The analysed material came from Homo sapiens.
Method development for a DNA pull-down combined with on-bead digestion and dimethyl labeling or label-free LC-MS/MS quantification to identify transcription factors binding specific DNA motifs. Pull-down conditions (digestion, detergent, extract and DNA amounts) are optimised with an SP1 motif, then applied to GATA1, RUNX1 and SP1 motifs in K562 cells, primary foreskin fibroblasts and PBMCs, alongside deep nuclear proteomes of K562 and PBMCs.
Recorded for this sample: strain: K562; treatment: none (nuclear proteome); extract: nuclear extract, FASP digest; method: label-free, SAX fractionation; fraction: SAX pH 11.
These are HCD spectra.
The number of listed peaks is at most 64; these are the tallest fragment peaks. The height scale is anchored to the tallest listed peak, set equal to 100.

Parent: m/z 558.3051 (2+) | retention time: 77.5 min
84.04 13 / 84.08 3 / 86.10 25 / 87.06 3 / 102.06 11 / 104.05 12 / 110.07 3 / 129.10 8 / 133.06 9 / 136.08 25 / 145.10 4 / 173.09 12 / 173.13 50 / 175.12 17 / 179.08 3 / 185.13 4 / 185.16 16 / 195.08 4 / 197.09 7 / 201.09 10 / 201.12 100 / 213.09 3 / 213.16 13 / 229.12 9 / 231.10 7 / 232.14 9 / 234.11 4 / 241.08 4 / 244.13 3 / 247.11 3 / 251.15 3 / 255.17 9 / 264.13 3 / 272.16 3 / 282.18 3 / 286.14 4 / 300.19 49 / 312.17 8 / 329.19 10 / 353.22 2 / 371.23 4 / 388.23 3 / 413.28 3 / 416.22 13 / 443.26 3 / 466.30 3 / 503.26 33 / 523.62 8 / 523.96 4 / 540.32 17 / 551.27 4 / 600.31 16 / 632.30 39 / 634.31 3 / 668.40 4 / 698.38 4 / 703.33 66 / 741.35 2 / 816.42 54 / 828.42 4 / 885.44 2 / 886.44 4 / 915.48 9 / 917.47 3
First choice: SLVLAESSPGR
Match probability: 0.99
Other possibilities: none in contention
Modified residues: none; Mass error: -2.3 ppm; Protein match: Structural maintenance of chromosomes flexible hinge domain-containing protein 1 (SMCHD1, A6NHR9); Residues: 1574-1584; Neutral mass: 1114.596 Da; Order not shown by the fragments: S1-L2
What each peak is: 201.12 -> b2, 703.33 -> y7, 816.42 -> y8, 173.13 -> a2, 300.19 -> b3, 632.30 -> y6, 503.26 -> y5, 86.10 -> imm(L/I), 175.12 -> y1, 185.16 -> int(LV-CO), 84.04 -> imm(E-H2O), 416.22 -> y4, 213.16 -> int(LV), 173.09 -> int(AE-CO), 102.06 -> imm(E), 329.19 -> y3, 201.09 -> int(AE), 915.48 -> y9, 232.14 -> y2, 312.17 -> y3-NH3, 185.13 -> int(LA), 413.28 -> b4, 466.30 -> b5-H2O, 282.18 -> b3-H2O